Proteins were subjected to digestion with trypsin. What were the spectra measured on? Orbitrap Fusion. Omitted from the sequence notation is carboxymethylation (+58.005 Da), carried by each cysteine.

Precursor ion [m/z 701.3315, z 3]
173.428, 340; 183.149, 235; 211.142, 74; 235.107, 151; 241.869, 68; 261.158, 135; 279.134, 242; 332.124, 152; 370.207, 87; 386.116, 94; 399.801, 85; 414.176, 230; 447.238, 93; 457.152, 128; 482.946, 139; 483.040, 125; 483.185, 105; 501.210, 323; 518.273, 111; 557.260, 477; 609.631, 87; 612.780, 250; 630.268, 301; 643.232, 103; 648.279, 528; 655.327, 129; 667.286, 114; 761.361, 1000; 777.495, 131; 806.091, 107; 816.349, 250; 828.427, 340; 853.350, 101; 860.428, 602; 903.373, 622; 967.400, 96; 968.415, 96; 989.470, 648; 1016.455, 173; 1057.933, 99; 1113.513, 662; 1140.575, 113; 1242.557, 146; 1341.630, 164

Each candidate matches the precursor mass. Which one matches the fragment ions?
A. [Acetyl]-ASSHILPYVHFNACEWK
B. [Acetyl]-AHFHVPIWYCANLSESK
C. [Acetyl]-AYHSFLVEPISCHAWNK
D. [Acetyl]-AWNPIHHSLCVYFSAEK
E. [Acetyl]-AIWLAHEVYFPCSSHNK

(C)

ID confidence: very strong, 99%
Fragment assignments: 261.16 -> y2 | 447.24 -> y3 | 518.27 -> y4 | 655.33 -> y5 | 816.35 -> y6 | 903.37 -> y7 | 1016.46 -> y8 | 1113.51 -> y9 | 557.26 -> y9^2+ | 1242.56 -> y10 | 1341.63 -> y11 | 414.18 -> b3 | 501.21 -> b4 | 648.28 -> b5 | 761.36 -> b6 | 860.43 -> b7 | 989.47 -> b8 | 612.78 -> y10-H2O^2+ | 630.27 -> b5-H2O | 183.15 -> int(PI-CO) | 211.14 -> int(PI) | 235.11 -> int(SF) | 457.15 -> int(SCHA) | 667.29 -> int(PISCHA)